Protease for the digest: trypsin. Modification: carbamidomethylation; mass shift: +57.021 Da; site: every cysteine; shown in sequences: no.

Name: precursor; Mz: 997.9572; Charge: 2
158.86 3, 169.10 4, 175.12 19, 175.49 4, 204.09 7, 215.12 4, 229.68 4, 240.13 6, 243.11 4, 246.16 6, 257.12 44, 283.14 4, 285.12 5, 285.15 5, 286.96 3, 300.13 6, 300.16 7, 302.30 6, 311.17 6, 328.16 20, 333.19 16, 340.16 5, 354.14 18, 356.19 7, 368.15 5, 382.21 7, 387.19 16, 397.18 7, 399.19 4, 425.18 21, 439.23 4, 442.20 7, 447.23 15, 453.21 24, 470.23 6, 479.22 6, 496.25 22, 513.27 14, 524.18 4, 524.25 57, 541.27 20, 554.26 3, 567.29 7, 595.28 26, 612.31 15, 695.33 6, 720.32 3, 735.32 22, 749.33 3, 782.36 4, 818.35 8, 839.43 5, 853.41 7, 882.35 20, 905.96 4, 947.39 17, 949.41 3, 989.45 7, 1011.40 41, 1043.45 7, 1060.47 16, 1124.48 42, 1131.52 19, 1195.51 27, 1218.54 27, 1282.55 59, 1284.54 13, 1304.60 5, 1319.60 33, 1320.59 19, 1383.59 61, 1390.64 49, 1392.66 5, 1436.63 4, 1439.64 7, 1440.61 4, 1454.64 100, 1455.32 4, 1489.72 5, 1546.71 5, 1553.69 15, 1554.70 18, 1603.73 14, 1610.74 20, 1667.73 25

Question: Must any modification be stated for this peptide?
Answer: Affirmative: oxidation on M14.

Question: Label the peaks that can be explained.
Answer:
y1	175.12
y2	246.16
y3	333.19
y4	447.23
y6	735.32
y7	882.35
y8	1011.40
y9	1124.48
y10	1195.51
y11	1282.55
y12	1383.59
y13	1454.64
y14	1553.69
y15	1610.74
y16	1667.73
b3	257.12
b4	328.16
b6	442.20
b7	541.27
b8	612.31
y7-64	818.35
y8-64	947.39
y9-64	1060.47
y10-64	1131.52
y11-64	1218.54
y12-64	1319.60
y13-64	1390.64
y13-18	1436.63
y15-64	1546.71
y16-64	1603.73
b5-17	368.15
b6-17	425.18
b7-17	524.25
b8-17	595.28
b10-18	782.36
b11-18	853.41
a4	300.16
a7	513.27
precursor-17^2+	989.45
int. QN	243.11
int. AGGV	285.15
int. NAGG	300.13
y14 isotope	1554.70

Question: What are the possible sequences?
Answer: AANAGGVATSALEM(ox)CQNSAR
Est. probability: 99%

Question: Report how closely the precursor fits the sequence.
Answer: A theoretical m/z of 997.9546 puts the error at +2.6 ppm.

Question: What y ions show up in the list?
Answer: y1, y2, y3, y4, y6, y7, y8, y9, y10, y11, y12, y13, y14, y15 and y16.